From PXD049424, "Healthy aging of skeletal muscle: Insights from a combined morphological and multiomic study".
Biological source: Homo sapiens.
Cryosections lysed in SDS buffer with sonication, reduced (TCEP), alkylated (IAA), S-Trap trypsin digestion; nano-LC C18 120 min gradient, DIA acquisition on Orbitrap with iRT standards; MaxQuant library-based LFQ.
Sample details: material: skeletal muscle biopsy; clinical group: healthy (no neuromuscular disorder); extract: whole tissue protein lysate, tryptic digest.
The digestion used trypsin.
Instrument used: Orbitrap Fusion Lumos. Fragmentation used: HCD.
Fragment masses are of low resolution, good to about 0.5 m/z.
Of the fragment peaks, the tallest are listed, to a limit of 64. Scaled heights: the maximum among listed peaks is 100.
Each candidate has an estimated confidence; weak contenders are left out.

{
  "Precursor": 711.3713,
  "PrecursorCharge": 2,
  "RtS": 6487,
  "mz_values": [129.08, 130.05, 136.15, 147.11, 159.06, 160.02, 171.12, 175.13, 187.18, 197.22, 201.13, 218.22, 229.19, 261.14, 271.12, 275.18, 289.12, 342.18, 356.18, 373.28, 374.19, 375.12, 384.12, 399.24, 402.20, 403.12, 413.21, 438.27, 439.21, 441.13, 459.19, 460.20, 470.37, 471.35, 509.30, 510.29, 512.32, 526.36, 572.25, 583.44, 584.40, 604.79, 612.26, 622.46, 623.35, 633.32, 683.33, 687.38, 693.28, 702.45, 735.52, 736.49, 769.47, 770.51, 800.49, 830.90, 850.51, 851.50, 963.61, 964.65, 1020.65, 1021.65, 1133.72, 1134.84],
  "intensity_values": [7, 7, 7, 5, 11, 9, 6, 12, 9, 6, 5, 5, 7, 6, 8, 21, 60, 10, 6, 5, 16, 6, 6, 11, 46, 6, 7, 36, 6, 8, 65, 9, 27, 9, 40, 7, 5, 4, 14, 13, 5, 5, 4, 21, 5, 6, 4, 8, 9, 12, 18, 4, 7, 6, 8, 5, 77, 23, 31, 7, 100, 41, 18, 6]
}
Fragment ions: 147.11 (y1), 218.22 (y2), 275.18 (y3), 438.27 (y4), 509.30 (y5), 622.46 (y6), 735.52 (y7), 850.51 (y8), 963.61 (y9), 1020.65 (y10), 1133.72 (y11), 289.12 (b2), 402.20 (b3), 459.19 (b4), 572.25 (b5), 687.38 (b6), 800.49 (b7), 129.08 (y1-H2O), 130.05 (y1-NH3), 201.13 (y2-NH3), 271.12 (b2-H2O), 384.12 (b3-H2O), 441.13 (b4-H2O), 261.14 (a2), 374.19 (a3), 702.45 (p-H2O++), 136.15 (imm Y), 403.12 (b3 iso1), 439.21 (y4 iso1), 460.20 (b4 iso1), 510.29 (y5 iso1), 623.35 (y6 iso1), 736.49 (y7 iso1), 851.50 (y8 iso1), 964.65 (y9 iso1), 1021.65 (y10 iso1), 1134.84 (y11 iso1)
Peptide matches:
  [Formyl]-MELGIDLLAYGAK	probable
Chemical formula: C64H104N14O20S
Calculated monoisotopic mass: 1420.7272 Da
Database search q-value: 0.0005
Protein: Myozenin-1 (MYOZ1, Q9NP98)
Position in protein: 200-212
Measured neutral mass: 1420.728 Da